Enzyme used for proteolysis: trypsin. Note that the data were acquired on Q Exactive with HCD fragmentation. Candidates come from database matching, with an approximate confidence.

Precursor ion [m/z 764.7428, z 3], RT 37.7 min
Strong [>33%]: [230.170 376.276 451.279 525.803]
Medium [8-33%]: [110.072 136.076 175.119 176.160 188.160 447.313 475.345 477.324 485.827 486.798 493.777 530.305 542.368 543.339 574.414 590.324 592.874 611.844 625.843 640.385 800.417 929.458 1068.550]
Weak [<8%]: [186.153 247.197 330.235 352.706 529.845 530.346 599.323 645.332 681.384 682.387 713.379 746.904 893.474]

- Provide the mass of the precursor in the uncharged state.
  Neutral mass: 2291.207 Da; formula: (m/z − 1.00728) × 3.

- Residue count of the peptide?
  Length: 13 residues.

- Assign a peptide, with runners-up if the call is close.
  * [TMT6plex]-QGK[TMT6plex]YDEAIEC[Carbamidomethyl]YTK[TMT6plex] (confidence 0.99)

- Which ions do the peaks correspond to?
  136.076 [imm(Y)], 230.170 [cleaved tag], 330.235 [a1], 376.276 [y1], 477.324 [y2], 525.803 [b5²⁺], 590.324 [b6²⁺], 625.843 [b7²⁺], 640.385 [y3], 682.387 [b8²⁺], 746.904 [b9²⁺], 800.417 [y4], 929.458 [y5]

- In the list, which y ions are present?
  y1, y2, y3, y4 and y5.

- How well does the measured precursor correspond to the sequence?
  Calculation gives m/z 764.7431, hence an error of -0.5 ppm.

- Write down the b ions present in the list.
  b5, b6, b7, b8 and b9.

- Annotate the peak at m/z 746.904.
  The ion at m/z 746.904 is b9²⁺, corresponding to the first 9 residues (QGKYDEAIE), charge 2+.